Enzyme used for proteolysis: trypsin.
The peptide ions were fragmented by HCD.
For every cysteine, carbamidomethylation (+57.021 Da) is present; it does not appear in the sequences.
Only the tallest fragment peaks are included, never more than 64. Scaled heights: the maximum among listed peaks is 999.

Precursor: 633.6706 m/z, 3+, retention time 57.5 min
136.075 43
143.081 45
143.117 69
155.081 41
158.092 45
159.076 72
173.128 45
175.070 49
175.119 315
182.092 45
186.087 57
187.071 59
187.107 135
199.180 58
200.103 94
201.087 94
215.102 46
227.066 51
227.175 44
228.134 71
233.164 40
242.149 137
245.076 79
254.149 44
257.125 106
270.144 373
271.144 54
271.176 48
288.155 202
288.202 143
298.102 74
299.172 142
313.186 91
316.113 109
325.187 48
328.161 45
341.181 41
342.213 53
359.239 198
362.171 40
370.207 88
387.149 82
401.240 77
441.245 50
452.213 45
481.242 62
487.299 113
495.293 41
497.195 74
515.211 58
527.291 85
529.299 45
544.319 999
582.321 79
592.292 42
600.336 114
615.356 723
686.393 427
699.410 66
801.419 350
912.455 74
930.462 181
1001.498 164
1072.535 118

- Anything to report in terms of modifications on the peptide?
  No, none.

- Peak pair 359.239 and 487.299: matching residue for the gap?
  The separation is 128.060, consistent with glutamine (Q) at residue mass 128.059.

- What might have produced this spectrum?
  - SSILQAVQAAEDAAGQALR [confident, 99%]

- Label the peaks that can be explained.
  [(544.32, "y5+"), (615.36, "y6+"), (686.39, "y7+"), (270.14, "b3-H2O+"), (801.42, "y8+"), (175.12, "y1+"), (288.16, "b3+"), (359.24, "y3+"), (930.46, "y9+"), (1001.50, "y10+"), (288.20, "y2+"), (299.17, "internal QAV"), (242.15, "internal LQ"), (1072.54, "y11+"), (600.34, "b6+"), (487.30, "y4+"), (316.11, "internal AED"), (257.13, "internal AGQ"), (201.09, "internal AE"), (200.10, "internal QA"), (313.19, "internal LQA"), (370.21, "internal AVQA"), (527.29, "y5-NH3+"), (387.15, "internal AAED"), (582.32, "b6-H2O+"), (245.08, "internal ED"), (401.24, "b4+"), (298.10, "internal AED-H2O"), (912.46, "y9-H2O+"), (159.08, "internal DA-CO"), (228.13, "internal VQ"), (187.07, "internal DA"), (199.18, "internal IL-CO"), (186.09, "internal GQ"), (342.21, "y3-NH3+"), (227.07, "internal ED-H2O"), (175.07, "b2+"), (271.18, "y2-NH3+"), (158.09, "y1-NH3+"), (143.08, "internal AA"), (529.30, "b5+"), (328.16, "internal AAGQ"), (227.18, "internal IL"), (592.29, "y12-NH3++")]

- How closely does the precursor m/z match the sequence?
  Calculation gives m/z 633.6692, hence an error of +2.2 ppm.

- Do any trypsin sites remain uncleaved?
  Zero.

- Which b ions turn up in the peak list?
  b2, b3, b4, b5 and b6.

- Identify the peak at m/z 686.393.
  m/z 686.393 is identified as y7+, representing the last 7 residues (AAGQALR), charge 1+.